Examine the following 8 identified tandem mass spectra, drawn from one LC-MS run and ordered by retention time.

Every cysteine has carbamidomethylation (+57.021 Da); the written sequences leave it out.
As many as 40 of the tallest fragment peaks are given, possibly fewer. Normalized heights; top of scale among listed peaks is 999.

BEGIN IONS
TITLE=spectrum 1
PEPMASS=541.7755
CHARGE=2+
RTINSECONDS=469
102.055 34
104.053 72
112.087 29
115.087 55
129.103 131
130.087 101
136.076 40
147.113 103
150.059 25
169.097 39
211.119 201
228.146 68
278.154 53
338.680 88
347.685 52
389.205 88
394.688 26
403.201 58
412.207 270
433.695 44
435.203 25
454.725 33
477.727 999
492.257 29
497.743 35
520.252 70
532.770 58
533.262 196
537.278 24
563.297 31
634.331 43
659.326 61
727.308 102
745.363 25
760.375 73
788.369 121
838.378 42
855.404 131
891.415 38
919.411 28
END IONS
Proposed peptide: ARYEREMK
Assignment confidence: firm
Annotation:
211.119,b2-NH3
533.262,parent-NH3^2+
855.404,y6
129.103,y1-H2O
788.369,b6-NH3
147.113,y1
130.087,y1-NH3
338.680,b5^2+
104.053,imm. M
520.252,b4
228.146,b2
659.326,b5-NH3
403.201,b6^2+
532.770,parent-H2O^2+
278.154,y2
838.378,y6-NH3
136.076,imm. Y
497.743,y7-NH3^2+
102.055,imm. E
563.297,y4
112.087,imm. R-NH3
492.257,a4
919.411,b7-NH3
394.688,b6-NH3^2+

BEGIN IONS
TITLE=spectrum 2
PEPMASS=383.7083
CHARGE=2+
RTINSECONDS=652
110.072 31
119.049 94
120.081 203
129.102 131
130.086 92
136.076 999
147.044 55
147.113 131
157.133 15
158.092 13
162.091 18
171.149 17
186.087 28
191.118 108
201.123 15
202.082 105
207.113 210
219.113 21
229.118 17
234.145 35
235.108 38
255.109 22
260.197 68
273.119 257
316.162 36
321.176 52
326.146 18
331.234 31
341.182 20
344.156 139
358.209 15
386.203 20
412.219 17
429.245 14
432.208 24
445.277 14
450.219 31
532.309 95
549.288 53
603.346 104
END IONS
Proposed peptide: YASNAIK
Assignment confidence: firm
Annotation:
136.076,imm. Y
273.119,ASN internal
207.113,a2
344.156,ASNA internal
129.102,y1-H2O
147.113,y1
202.082,SN internal
603.346,y6
532.309,y5
130.086,y1-NH3
260.197,y2
235.108,b2
331.234,y3
186.087,NA internal
255.109,ASN-H2O internal
386.203,SNAI internal
445.277,y4
158.092,NA-CO internal

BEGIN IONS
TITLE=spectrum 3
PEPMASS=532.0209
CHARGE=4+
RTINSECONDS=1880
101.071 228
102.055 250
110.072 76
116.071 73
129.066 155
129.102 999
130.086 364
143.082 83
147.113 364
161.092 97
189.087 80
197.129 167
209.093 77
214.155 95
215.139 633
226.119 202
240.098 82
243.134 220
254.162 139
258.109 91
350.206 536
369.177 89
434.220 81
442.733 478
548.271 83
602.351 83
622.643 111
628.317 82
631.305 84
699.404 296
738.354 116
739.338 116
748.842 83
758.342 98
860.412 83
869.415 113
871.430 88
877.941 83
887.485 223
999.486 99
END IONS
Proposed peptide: LEQLGSREAGAEPRPESGNK
Assignment confidence: good
Annotation:
129.102,y1-H2O
215.139,a2
442.733,y8^2+
130.086,y1-NH3
147.113,y1
102.055,imm. E
101.071,imm. Q
243.134,b2
258.109,EAG internal
631.305,y6
877.941,y17^2+
548.271,b11-NH3^2+
240.098,EAG-H2O internal
628.317,y18^3+
434.220,y8-NH3^2+

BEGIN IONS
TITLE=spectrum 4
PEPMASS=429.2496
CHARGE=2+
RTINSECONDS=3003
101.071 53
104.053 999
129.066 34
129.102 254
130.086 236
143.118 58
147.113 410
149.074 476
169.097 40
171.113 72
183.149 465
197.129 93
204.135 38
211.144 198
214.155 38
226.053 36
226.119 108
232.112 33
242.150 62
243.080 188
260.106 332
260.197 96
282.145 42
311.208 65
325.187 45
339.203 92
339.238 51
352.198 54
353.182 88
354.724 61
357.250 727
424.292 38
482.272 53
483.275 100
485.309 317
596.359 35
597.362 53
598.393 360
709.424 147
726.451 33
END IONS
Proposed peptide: MQIGAPIK
Assignment confidence: firm
Annotation:
104.053,imm. M
357.250,y3
183.149,PI-CO internal
147.113,y1
598.393,y6
260.106,b2
485.309,y5
129.102,y1-H2O
130.086,y1-NH3
211.144,PI internal
243.080,b2-NH3
709.424,y7-NH3
226.119,GAP internal
260.197,y2
339.203,IGAP internal
171.113,IG internal
242.150,QI internal
143.118,IG-CO internal
101.071,imm. Q
339.238,y3-H2O
169.097,AP internal
214.155,QI-CO internal
129.066,GA internal
232.112,a2
726.451,y7

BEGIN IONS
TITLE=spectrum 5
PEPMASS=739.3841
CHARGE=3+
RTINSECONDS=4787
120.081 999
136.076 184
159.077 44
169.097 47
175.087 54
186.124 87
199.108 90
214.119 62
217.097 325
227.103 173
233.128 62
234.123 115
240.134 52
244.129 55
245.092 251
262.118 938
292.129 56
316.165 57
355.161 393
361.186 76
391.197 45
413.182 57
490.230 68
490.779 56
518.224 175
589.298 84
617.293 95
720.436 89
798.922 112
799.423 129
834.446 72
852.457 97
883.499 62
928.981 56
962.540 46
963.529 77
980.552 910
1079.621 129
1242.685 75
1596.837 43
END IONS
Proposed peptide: FNVSATPEQYVPYSTTRKK
Assignment confidence: good
Annotation:
120.081,imm. F
262.118,b2
980.552,y8
355.161,PEQ internal
245.092,b2-NH3
136.076,imm. Y
518.224,PEQY internal
227.103,PE internal
799.423,y13^2+ M+1
1079.621,y9
234.123,a2
798.922,y13^2+
617.293,PEQYV internal
199.108,TP internal
720.436,y6
186.124,NV-CO internal
963.529,y8-NH3
361.186,b3
1242.685,y10
883.499,y7
214.119,NV internal
490.779,y8^2+
292.129,QY internal
962.540,y8-H2O
391.197,QYV internal
159.077,SA internal
1596.837,y13

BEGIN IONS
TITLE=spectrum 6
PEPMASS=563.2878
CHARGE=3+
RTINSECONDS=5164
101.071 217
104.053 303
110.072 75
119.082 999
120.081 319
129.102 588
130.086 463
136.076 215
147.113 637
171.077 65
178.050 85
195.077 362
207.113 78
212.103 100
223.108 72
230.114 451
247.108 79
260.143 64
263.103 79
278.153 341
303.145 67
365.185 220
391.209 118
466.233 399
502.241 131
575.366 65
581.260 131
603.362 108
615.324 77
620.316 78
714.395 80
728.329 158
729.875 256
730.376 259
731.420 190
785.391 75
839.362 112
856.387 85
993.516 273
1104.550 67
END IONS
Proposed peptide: TQAYRLVQFDTSMK
Assignment confidence: firm
Annotation:
147.113,y1
129.102,y1-H2O
130.086,y1-NH3
230.114,b2
466.233,y4
278.153,y2
120.081,imm. F
104.053,imm. M
730.376,y12^2+ M+1
729.875,y12^2+
365.185,y3
101.071,imm. Q
136.076,imm. Y
728.329,y6
581.260,y5
391.209,AYR internal
839.362,y7-NH3
212.103,b2-H2O
856.387,y7
263.103,FD internal
620.316,b5
785.391,y13-NH3^2+
260.143,y2-H2O

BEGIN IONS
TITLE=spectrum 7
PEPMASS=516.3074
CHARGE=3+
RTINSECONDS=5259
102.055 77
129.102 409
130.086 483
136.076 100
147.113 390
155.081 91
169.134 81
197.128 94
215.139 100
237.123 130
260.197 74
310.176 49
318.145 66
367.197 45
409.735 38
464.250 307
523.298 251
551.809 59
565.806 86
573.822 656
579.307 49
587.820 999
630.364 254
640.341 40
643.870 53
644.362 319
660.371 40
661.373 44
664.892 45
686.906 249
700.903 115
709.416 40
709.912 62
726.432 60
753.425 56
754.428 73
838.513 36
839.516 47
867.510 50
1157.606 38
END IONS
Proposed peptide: TYRQIRLNELLK
Assignment confidence: good
Annotation:
587.820,b9^2+
130.086,y1-NH3
129.102,y1-H2O
147.113,y1
644.362,b10^2+
523.298,b8^2+
237.123,a2
700.903,b11^2+
136.076,imm. Y
102.055,imm. E
260.197,y2
579.307,b9-NH3^2+
409.735,b6^2+
1157.606,b9-NH3

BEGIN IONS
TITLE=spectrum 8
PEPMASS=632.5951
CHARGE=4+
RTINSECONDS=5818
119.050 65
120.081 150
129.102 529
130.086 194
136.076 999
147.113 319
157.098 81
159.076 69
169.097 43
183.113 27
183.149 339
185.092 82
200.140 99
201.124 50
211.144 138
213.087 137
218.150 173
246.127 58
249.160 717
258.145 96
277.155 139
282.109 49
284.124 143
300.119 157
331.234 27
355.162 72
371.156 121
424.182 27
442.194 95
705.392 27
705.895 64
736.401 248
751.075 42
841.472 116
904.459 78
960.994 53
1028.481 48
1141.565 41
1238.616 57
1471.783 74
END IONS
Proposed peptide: YISPDAAKPIPITEAMRNDIIAK
Assignment confidence: good
Annotation:
136.076,imm. Y
249.160,a2
129.102,y1-H2O
183.149,PI-CO internal
147.113,y1
736.401,y13^2+
130.086,y1-NH3
218.150,y2
300.119,SPD internal
284.124,PDA internal
277.155,b2
211.144,PI internal
213.087,PD internal
371.156,SPDA internal
841.472,y15^2+
200.140,y2-H2O
185.092,SP internal
157.098,SP-CO internal
1471.783,y13
355.162,PDAA internal
201.124,y2-NH3
282.109,SPD-H2O internal
751.075,y21^3+
331.234,y3

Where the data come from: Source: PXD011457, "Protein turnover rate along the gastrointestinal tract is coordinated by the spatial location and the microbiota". Sample origin: Mus musculus. Epithelial cells were lysed in boiling SDS buffer, digested with LysC by FASP and fractionated by SAX into pH fractions. Mucus samples were prepared by FASP with guanidinium chloride. Analysis was by nanoLC-MS/MS on a Q Exactive. Sample conditions: fraction: SAX fraction pH 11. Peptides were fragmented with HCD.